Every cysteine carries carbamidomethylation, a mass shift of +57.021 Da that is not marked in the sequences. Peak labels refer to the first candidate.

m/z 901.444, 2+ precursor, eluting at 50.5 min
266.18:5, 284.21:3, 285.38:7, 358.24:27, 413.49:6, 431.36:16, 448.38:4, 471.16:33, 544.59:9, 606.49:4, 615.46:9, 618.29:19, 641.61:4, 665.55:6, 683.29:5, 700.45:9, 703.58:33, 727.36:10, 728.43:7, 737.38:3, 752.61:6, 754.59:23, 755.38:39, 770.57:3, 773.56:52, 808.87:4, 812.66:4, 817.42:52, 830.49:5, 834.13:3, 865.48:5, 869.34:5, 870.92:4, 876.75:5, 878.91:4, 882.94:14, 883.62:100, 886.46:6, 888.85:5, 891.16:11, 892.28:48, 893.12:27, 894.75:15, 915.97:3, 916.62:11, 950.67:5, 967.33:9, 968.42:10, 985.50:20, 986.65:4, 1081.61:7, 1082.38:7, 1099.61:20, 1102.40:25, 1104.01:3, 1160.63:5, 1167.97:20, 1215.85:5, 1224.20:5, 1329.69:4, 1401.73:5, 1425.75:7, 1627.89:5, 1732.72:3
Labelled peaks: 431.36 y4-NH3, 448.38 y4, 606.49 y6, 665.55 y12++, 683.29 b6-NH3, 700.45 b6, 703.58 y7, 817.42 y8, 869.34 b7-NH3, 886.46 b7, 892.28 precursor-H2O++, 916.62 y9, 968.42 b8-NH3, 985.50 b8, 986.65 b8 13C, 1081.61 b9-H2O, 1099.61 b9, 1102.40 y10, 1215.85 y11, 1329.69 y12, 1425.75 b13, 1627.89 b15
Match: GQTWNLWVNPGTAMAR
ID confidence: 0.99
Calculated mass: 1800.8730 Da
Cleavages seen: 10 of 15
Observed mass: 1800.873 Da

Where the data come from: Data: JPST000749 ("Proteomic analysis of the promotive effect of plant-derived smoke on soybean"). Experimental condition: organism: Glycine max (soybean). Proteolysis was carried out with trypsin. Instrument | LTQ Orbitrap. Fragments were measured at unit resolution, so match them within 0.5 m/z.